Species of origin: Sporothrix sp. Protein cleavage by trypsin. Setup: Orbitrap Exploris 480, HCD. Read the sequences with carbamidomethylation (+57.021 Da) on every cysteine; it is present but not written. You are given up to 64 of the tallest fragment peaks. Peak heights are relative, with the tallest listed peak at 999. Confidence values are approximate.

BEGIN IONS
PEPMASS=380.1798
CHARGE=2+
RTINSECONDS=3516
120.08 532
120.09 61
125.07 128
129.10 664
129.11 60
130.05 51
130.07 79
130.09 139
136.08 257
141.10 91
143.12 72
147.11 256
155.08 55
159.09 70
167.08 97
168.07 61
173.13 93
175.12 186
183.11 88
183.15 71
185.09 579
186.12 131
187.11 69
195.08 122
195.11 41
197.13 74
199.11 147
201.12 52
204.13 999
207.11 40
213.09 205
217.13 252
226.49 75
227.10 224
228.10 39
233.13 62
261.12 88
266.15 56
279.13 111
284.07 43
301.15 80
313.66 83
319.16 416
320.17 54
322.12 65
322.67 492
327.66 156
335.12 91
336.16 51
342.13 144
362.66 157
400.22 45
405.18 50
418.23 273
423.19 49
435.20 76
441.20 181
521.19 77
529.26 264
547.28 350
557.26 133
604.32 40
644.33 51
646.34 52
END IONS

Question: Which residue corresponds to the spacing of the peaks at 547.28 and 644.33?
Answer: The peaks are 97.05 apart, matching proline (P) with residue mass 97.05.

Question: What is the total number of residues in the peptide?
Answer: 7 amino acid residues.

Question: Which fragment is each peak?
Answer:
129.10	y1-H2O
130.09	y1-NH3
147.11	y1
185.09	a2
186.12	y2-H2O
187.11	y2-NH3
195.08	b2-H2O
199.11	internal PE-CO
204.13	y2
213.09	b2
227.10	internal PE
301.15	y3-H2O
313.66	y6-H2O++
319.16	y3
322.67	y6++
342.13	b3
400.22	y4-H2O
418.23	y4
423.19	b4-H2O
441.20	b4
529.26	y5-H2O
547.28	y5
644.33	y6

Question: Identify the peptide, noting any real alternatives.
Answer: DPEVDGK
Confidence in the match: near certain

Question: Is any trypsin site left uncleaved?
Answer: Count: 0.

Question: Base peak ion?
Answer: Assignment for m/z 204.13: y2, i.e. the last 2 residues (GK), charge 1+.

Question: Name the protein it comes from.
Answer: 60S ribosomal protein L4B (RPL4B, A0ABP0D1H4, Sporothrix eucalyptigena), residues 212 to 218.

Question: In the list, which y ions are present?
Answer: y1, y2, y3, y4, y5 and y6.